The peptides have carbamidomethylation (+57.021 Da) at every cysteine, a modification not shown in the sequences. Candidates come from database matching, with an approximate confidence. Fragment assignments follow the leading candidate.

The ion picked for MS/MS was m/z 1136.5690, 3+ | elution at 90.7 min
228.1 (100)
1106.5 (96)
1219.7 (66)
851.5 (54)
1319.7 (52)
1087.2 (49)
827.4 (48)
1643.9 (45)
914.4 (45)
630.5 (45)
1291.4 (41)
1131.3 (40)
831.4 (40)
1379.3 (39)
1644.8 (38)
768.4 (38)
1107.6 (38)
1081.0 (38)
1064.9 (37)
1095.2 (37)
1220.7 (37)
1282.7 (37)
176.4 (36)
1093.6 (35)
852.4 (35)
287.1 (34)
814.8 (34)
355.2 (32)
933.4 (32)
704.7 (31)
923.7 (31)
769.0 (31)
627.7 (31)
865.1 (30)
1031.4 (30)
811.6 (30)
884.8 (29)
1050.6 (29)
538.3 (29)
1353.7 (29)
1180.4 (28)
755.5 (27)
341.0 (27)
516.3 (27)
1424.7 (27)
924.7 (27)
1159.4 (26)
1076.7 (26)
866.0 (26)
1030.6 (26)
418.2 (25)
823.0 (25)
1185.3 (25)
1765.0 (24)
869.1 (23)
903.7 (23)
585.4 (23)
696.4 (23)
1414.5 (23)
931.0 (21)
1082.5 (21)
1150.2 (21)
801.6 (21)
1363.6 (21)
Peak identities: none made
Best hit: unassigned
Observed mass: 3406.685 Da

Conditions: Origin (species): Methylorubrum extorquens PA1. Sample conditions: strain: PA1; material: bacterial cells. Proteins were subjected to digestion with trypsin. Spectra from Orbitrap Fusion, fragmentation method HCD. Fragment tolerance: 0.5 m/z.